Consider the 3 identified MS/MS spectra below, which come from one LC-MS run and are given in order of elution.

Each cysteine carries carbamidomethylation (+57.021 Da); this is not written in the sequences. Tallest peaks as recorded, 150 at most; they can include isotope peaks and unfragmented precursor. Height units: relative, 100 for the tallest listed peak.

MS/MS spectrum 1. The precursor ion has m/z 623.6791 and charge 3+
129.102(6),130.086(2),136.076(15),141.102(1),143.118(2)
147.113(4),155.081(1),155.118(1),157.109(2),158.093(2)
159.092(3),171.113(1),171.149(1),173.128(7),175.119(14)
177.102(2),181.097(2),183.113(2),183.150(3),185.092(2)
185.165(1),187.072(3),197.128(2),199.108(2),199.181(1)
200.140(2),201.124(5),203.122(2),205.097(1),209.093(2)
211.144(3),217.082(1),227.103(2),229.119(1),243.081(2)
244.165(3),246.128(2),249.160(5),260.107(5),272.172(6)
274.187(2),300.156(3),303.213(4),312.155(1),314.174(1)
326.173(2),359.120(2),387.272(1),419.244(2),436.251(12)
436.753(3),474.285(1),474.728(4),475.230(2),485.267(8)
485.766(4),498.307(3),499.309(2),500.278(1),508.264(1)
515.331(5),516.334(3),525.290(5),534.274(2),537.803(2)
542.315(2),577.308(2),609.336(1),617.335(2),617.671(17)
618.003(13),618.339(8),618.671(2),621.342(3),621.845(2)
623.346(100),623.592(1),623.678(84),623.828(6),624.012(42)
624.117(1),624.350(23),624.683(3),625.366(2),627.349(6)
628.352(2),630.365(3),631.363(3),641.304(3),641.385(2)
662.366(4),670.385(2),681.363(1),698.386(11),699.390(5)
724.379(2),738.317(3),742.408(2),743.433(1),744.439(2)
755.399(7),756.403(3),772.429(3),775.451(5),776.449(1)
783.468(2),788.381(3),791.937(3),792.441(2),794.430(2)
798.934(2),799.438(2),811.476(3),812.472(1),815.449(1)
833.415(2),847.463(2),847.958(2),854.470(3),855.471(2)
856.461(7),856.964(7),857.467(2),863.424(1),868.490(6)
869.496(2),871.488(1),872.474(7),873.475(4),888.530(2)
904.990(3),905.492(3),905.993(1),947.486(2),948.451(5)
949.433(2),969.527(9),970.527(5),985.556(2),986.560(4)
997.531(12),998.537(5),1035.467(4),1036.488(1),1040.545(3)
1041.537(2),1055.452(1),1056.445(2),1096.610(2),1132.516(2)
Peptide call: REVLEALGEVMVNRPR with an M+1 precursor (confidence 99%)
Formula: C79H138N26O24S
Matched intensity: 66%
Backbone bonds with an ion: 14 of 15
Measured neutral mass: 1868.015 Da (M+1 peak)
Assigned peaks: 143.118 -> internal LG-CO | 157.109 -> y_1-H2O | 158.093 -> y_1-NH3 | 171.113 -> internal LG | 175.119 -> y_1 | 187.072 -> internal GE | 201.124 -> internal EV-CO | 229.119 -> internal EV | 272.172 -> y_2 | 300.156 -> internal LGE | 314.174 -> b_5 2+ | 436.251 -> y_7 2+ | 436.753 -> y_7 2+ M+1 | 498.307 -> b_4 | 499.309 -> b_4 M+1 | 525.290 -> y_4-NH3 | 542.315 -> y_4 | 577.308 -> y_10-NH3 2+ | 609.336 -> b_5-H2O | 617.335 -> parent-H2O 3+ | 617.671 -> parent-NH3 3+ | 618.003 -> parent-NH3 3+ M+1 | 618.339 -> parent-NH3 3+ M+2 | 618.671 -> parent-NH3 3+ M+3 | 621.342 -> y_11 2+ | 621.845 -> y_11 2+ M+1 | 623.346 -> parent 3+ | 623.678 -> parent 3+ M+1 | 624.012 -> parent 3+ M+2 | 624.350 -> parent 3+ M+3 | 627.349 -> b_5 | 628.352 -> b_5 M+1 | 641.385 -> y_5 | 681.363 -> b_6-NH3 | 698.386 -> b_6 | 699.390 -> b_6 M+1 | 742.408 -> y_13 2+ | 755.399 -> y_6-NH3 | 756.403 -> y_6-NH3 M+1 | 772.429 -> y_6 | 791.937 -> y_14 2+ | 792.441 -> y_14 2+ M+1 | 794.430 -> b_7-NH3 | 798.934 -> b_14 2+ | 799.438 -> b_14 2+ M+1 | 811.476 -> b_7 | 812.472 -> b_7 M+1 | 847.463 -> b_15 2+ | 847.958 -> b_15 2+ M+1 | 854.470 -> y_7-NH3 | 855.471 -> y_7-NH3 M+1 | 856.461 -> y_15 2+ | 856.964 -> y_15 2+ M+1 | 857.467 -> y_15 2+ M+2 | 868.490 -> b_8 | 869.496 -> b_8 M+1 | 871.488 -> y_7 | 997.531 -> b_9 | 998.537 -> b_9 M+1 | 1040.545 -> y_9-NH3 | 1096.610 -> b_10

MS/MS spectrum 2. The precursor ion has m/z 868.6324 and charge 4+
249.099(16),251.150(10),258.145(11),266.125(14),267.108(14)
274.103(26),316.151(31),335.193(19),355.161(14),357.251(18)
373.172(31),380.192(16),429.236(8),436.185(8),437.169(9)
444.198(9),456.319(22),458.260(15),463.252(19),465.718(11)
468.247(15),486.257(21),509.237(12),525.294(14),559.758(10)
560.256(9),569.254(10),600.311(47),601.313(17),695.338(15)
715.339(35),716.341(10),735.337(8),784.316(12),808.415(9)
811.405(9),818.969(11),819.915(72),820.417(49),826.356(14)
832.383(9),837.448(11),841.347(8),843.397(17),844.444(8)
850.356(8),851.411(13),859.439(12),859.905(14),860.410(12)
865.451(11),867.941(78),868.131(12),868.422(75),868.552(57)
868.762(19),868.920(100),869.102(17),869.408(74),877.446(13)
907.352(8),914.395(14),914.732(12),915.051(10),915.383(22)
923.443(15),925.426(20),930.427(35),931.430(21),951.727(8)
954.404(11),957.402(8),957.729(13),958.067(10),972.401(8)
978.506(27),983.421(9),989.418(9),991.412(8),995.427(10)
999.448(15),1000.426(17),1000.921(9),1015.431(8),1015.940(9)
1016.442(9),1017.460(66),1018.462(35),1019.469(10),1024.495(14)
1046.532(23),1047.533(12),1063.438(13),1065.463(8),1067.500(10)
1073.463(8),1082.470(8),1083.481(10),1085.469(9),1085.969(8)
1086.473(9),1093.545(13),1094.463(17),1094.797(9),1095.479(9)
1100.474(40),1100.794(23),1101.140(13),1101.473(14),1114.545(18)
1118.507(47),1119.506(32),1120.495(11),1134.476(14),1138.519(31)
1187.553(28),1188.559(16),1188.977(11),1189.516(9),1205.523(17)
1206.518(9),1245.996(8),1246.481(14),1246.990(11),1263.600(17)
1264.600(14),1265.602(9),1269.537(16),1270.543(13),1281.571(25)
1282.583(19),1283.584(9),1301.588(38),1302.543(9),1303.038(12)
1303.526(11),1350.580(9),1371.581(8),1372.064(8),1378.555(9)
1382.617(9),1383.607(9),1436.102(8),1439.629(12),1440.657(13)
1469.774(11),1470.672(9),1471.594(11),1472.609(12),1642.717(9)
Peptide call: GISDLIEHLDCADSDKDDSTYTSSQDHQTSK with an M+3 precursor (confidence 99%)
Formula: C140H218N40O61S
Matched intensity: 35%
Backbone bonds with an ion: 21 of 30
Measured neutral mass: 3470.500 Da (M+3 peak)
Assigned peaks: 258.145 -> b_3 | 274.103 -> internal ADS | 316.151 -> internal ISD | 335.193 -> y_3 | 355.161 -> b_4-H2O | 373.172 -> b_4 | 380.192 -> internal IEH | 429.236 -> internal ISDL | 458.260 -> a_5 | 463.252 -> y_4 | 465.718 -> y_8 2+ | 468.247 -> b_5-H2O | 486.257 -> b_5 | 509.237 -> y_9 2+ | 559.758 -> y_10 2+ | 560.256 -> y_10 2+ M+1 | 600.311 -> y_5 | 601.313 -> y_5 M+1 | 715.339 -> y_6 | 716.341 -> y_6 M+1 | 841.347 -> y_15-H2O 2+ | 843.397 -> y_7 | 850.356 -> y_15 2+ | 914.395 -> y_16 2+ | 930.427 -> y_8 | 931.430 -> y_8 M+1 | 957.402 -> y_25 3+ | 957.729 -> y_25 3+ M+1 | 958.067 -> y_25 3+ M+2 | 999.448 -> y_9-H2O | 1000.426 -> b_18 2+ | 1000.921 -> b_18 2+ M+1 | 1015.431 -> y_18 2+ | 1015.940 -> y_18 2+ M+1 | 1016.442 -> y_18 2+ M+2 | 1017.460 -> y_9 | 1018.462 -> y_9 M+1 | 1019.469 -> y_9 M+2 | 1085.469 -> b_20-H2O 2+ | 1085.969 -> b_20-H2O 2+ M+1 | 1086.473 -> b_20-H2O 2+ M+2 | 1093.545 -> b_10 | 1094.463 -> b_20 2+ | 1118.507 -> y_10 | 1119.506 -> y_10 M+1 | 1245.996 -> y_22 2+ | 1281.571 -> y_11 | 1282.583 -> y_11 M+1 | 1283.584 -> y_11 M+2 | 1302.543 -> y_23 2+ | 1303.038 -> y_23 2+ M+1 | 1382.617 -> y_12

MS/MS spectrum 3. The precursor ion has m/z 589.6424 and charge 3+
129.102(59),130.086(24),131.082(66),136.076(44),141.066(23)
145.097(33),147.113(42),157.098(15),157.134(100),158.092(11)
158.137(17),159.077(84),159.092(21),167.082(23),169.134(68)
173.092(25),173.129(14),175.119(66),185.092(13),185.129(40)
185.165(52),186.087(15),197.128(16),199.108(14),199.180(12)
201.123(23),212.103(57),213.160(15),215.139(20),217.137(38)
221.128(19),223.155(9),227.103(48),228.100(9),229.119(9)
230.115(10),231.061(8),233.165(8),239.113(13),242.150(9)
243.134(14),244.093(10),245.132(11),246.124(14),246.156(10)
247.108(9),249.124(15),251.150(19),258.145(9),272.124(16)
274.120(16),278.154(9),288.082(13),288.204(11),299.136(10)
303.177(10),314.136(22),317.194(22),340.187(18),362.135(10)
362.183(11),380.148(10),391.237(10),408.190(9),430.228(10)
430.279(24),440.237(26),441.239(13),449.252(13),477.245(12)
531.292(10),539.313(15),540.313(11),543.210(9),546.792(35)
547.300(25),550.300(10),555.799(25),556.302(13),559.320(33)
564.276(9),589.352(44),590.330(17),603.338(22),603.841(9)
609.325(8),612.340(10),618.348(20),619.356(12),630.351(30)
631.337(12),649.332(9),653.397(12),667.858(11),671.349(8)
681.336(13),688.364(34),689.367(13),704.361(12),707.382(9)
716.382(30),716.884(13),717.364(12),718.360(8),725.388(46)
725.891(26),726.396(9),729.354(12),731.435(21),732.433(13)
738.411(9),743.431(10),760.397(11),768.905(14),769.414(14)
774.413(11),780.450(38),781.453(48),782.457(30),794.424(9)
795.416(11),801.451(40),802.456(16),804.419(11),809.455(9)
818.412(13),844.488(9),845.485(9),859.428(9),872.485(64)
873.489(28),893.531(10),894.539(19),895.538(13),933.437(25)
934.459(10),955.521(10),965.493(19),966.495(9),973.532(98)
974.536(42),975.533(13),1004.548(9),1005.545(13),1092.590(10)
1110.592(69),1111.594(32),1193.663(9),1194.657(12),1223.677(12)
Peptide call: ASASPELHTALEELAAR with an M+1 precursor (confidence 99%)
Formula: C75H124N22O27
Matched intensity: 40%
Backbone bonds with an ion: 14 of 16
Measured neutral mass: 1765.905 Da (M+1 peak)
Assigned peaks: 131.082 -> a_2 | 141.066 -> b_2-H2O | 158.092 -> y_1-NH3 | 159.077 -> b_2 | 175.119 -> y_1 | 212.103 -> b_3-H2O | 230.115 -> b_3 | 246.156 -> y_2 | 299.136 -> b_4-H2O | 314.136 -> internal SPE | 317.194 -> y_3 | 340.187 -> internal PEL | 430.279 -> y_4 | 477.245 -> internal PELH | 546.792 -> y_10-H2O 2+ | 555.799 -> y_10 2+ | 556.302 -> y_10 2+ M+1 | 559.320 -> y_5 | 603.338 -> y_11-H2O 2+ | 603.841 -> y_11-H2O 2+ M+1 | 612.340 -> y_11 2+ | 649.332 -> internal PELHTA | 667.858 -> y_12-H2O 2+ | 688.364 -> y_6 | 689.367 -> y_6 M+1 | 716.382 -> y_13-H2O 2+ | 716.884 -> y_13-H2O 2+ M+1 | 725.388 -> y_13 2+ | 725.891 -> y_13 2+ M+1 | 726.396 -> y_13 2+ M+2 | 760.397 -> y_14-NH3 2+ | 768.905 -> y_14 2+ | 769.414 -> y_14 2+ M+1 | 795.416 -> y_15-H2O 2+ | 801.451 -> y_7 | 802.456 -> y_7 M+1 | 804.419 -> y_15 2+ | 872.485 -> y_8 | 873.489 -> y_8 M+1 | 955.521 -> y_9-H2O | 973.532 -> y_9 | 974.536 -> y_9 M+1 | 975.533 -> y_9 M+2 | 1092.590 -> y_10-H2O | 1110.592 -> y_10 | 1111.594 -> y_10 M+1 | 1223.677 -> y_11

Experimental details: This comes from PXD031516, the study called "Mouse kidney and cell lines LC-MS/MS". The sample comes from Mus musculus. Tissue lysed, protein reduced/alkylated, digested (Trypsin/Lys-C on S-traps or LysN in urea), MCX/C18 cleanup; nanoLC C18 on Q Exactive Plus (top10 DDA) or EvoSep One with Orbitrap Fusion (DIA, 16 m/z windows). Sample conditions: genotype: wild type. Digestion: trypsin. The experiment used HCD for fragmentation.